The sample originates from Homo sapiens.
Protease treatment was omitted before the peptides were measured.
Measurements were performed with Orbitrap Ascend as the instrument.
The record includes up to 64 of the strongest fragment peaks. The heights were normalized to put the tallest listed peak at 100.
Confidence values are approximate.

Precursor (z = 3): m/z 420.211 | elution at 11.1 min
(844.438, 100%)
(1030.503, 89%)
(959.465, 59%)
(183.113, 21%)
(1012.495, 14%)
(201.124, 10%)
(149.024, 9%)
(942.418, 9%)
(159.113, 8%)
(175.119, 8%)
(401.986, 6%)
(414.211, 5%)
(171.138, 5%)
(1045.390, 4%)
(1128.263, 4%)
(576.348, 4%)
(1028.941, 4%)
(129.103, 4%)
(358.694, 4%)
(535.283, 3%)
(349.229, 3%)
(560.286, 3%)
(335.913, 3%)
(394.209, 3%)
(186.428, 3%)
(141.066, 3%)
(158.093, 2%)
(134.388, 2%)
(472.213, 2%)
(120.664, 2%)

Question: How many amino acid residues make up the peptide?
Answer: Its length is 11 residues.

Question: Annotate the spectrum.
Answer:
- 175.119: y1 +R
- 358.694: y5++
- 394.209: y6++ +A
- 844.438: y7 +G
- 959.465: y8 +D
- 1030.503: y9 +A
- 158.093: y1-NH3
- 414.211: y3-H2O
- 1012.495: y9-H2O
- 201.124: a2

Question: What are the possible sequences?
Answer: EVADGARQQER
P(correct): 99%
Could also be: n/a

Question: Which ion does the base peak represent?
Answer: Peak m/z 844.438 -> y7: the last 7 residues (GARQQER), charge 1+.

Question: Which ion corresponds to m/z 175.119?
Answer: m/z 175.119 represents y1, namely the last residue (R), charge 1+.

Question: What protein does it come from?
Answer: Protein DGCR6L (DGCR6L, Q9BY27), residues 10 to 20; the same sequence is also encoded elsewhere (other genes: 1).

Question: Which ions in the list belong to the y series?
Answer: y1, y5, y6, y7, y8 and y9.